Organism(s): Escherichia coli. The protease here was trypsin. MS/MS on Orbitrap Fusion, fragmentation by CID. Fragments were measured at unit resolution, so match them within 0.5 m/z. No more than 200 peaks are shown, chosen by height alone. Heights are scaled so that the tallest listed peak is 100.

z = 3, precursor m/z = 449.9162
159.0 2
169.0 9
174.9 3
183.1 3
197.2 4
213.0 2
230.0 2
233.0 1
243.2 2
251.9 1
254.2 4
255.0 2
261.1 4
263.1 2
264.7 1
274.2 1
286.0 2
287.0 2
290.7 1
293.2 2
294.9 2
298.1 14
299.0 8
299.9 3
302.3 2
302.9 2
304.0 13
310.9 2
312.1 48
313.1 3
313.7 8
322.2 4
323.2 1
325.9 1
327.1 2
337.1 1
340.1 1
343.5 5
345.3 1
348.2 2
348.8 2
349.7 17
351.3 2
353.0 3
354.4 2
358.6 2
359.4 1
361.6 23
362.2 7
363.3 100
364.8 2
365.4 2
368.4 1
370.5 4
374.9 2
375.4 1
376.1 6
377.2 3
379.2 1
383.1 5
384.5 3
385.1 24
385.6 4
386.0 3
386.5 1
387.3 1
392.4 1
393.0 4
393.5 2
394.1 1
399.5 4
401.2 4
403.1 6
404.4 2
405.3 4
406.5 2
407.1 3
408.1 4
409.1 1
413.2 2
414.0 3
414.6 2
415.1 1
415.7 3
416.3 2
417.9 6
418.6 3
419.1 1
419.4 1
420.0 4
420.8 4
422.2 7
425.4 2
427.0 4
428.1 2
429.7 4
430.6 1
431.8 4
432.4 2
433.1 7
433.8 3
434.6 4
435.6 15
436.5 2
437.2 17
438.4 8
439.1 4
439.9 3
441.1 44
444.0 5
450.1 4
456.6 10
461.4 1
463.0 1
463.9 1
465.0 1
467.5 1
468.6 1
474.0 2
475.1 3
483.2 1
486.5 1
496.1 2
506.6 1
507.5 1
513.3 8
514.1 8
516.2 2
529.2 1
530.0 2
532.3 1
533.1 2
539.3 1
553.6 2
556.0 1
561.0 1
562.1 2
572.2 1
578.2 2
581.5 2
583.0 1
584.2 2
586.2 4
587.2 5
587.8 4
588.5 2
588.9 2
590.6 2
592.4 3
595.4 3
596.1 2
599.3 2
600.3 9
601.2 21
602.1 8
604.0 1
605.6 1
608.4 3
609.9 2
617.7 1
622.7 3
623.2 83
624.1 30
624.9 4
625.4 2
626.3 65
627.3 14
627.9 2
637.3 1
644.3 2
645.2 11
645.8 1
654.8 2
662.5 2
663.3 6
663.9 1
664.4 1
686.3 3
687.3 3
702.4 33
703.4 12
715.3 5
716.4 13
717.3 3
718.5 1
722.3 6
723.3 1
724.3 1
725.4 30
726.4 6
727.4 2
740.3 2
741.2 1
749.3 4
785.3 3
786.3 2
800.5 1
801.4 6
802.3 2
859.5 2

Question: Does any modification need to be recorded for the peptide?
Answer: Yes, the peptide is modified: a TMT 6/10/11-plex tag on the N-terminus.

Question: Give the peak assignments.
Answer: y2 +FR 322.2, y3 +D 437.2, y4 +W 623.2, y4²⁺ 312.1, y5 +V 722.3, y5²⁺ 361.6, b3 +[TMT6plex]-APD 513.3, b4 +I 626.3, b4²⁺ 313.7, b5 +V 725.4, b5²⁺ 363.3, b6²⁺ +W 456.6, b7²⁺ +D 514.1, y4 iso1 624.1, b4 iso1 627.3, y5 iso1 723.3, b5 iso1 726.4

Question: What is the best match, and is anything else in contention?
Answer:
1. [TMT6plex]-APDIVWDFR (0.99)

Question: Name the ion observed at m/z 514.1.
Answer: m/z 514.1, ion b7²⁺, the first 7 residues (APDIVWD), charge 2+.

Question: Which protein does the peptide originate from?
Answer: Glutamate decarboxylase alpha (gadA, P58228), residues 255 to 263; the same sequence is also encoded elsewhere (other genes: 1).